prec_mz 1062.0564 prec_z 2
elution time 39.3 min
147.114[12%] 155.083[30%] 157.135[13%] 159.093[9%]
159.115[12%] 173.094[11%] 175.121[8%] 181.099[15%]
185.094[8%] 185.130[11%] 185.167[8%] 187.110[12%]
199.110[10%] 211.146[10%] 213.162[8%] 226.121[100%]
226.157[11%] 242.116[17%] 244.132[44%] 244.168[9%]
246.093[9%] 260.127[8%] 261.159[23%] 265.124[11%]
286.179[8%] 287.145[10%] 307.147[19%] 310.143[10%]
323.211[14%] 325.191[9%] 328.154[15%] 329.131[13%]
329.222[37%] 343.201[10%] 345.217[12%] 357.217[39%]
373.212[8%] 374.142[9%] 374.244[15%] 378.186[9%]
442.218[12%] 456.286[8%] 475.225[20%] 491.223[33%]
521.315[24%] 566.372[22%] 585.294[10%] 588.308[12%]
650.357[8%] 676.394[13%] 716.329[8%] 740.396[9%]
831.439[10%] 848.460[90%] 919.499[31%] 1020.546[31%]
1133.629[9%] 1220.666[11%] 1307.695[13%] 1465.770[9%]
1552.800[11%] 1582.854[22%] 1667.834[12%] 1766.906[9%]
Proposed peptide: ATAIVDSGTSSITAPTEFLNK, strong, 90%
Modified residues: none; Elemental formula: C92H151N23O34; Mass error: +8.9 ppm; Matched intensity: 67%; Bond coverage: 17 of 20; Taxon: Plasmodium falciparum; Residues the ladder does not order: A1-T2, G8-T9, P15-T16
Fragment matches:
m/z 226.121: b3-H2O
m/z 848.460: y7
m/z 244.132: b3
m/z 357.217: b4
m/z 329.222: a4
m/z 1020.546: y9
m/z 919.499: y8
m/z 155.083: b2-H2O
m/z 521.315: y4
m/z 261.159: y2
m/z 475.225: internal PTEF
m/z 328.154: internal PTE
m/z 181.099: internal PT-H2O
m/z 374.244: y3
m/z 157.135: internal AI-CO
m/z 1307.695: y12
m/z 588.308: internal PTEFL
m/z 1667.834: y16
m/z 147.114: y1
m/z 1220.666: y11
m/z 1552.800: y15
m/z 173.094: b2
m/z 185.130: internal AI
m/z 199.110: internal PT
m/z 310.143: internal PTE-H2O
m/z 831.439: y7-NH3
m/z 1133.629: y10
m/z 1766.906: y17
m/z 1465.770: y14
m/z 286.179: internal TAI
m/z 456.286: b5
m/z 650.357: y5
m/z 213.162: internal IV
m/z 373.212: internal SITA
m/z 185.167: internal IV-CO

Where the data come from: The sample is from Plasmodium falciparum 3D7. The study asks whether Plasmodium falciparum has a Mediator complex. It identifies interaction partners of the conserved Mediator subunit PfMed31 by co-immunoprecipitation of HA-tagged PfMed31 from parasites, followed by mass spectrometry. Only one pull-down run is deposited. Conditions of this sample: strain: 3D7; genotype: PfMed31 HA-tagged; treatment: bait: PfMed31-HA. The proteins had been digested by trypsin. The data come from Q Exactive.